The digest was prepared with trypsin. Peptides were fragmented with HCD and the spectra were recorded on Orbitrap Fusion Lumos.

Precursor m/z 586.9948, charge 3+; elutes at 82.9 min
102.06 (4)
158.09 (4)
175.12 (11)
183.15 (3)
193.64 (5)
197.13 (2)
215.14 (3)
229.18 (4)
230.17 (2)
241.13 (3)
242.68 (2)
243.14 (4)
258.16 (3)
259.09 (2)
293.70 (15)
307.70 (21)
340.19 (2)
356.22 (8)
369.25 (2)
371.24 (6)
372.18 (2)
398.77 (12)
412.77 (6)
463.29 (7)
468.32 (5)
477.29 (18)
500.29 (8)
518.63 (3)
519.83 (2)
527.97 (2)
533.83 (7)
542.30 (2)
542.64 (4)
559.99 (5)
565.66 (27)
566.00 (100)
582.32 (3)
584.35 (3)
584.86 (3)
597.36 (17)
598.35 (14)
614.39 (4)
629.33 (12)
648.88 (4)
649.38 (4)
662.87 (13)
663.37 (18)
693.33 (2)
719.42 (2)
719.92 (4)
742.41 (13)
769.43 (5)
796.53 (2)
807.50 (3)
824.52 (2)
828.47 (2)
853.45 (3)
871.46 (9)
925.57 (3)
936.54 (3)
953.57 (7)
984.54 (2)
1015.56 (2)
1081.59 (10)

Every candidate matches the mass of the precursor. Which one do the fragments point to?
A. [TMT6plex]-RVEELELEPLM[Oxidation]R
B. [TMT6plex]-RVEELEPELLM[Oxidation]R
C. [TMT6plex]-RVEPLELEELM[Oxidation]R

The answer is C, [TMT6plex]-RVEPLELEELM[Oxidation]R. Matched b and y ions: 6 for A, 6 for B and 14 for C.

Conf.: 0.99
Fragment assignments: 565.66: precursor-CH4SO 3+, 307.70: b3 2+, 477.29: b6 2+, 663.37: b9 2+ isotope, 597.36: b3-NH3, 598.35: b8 2+, 662.87: b9 2+, 742.41: y6-CH4SO, 629.33: y5-CH4SO, 175.12: y1, 1081.59: y9-CH4SO, 871.46: y7-CH4SO, 500.29: y4-CH4SO, 356.22: b4 2+, 533.83: b7 2+, 953.57: b6, 371.24: y3-CH4SO, 412.77: b5 2+, 468.32: b2-NH3, 193.64: b1 2+, 102.06: immonium E, 614.39: b3, 158.09: y1-NH3, 807.50: b5-NH3, 936.54: b6-NH3, 582.32: PLELE internal, 258.16: y2-CH4SO, 925.57: a6, 796.53: a5, 984.54: y8-CH4SO, 824.52: b5, 693.33: y5, 372.18: ELE internal, 230.17: intact tag, 719.42: b10 2+, 340.19: EPL internal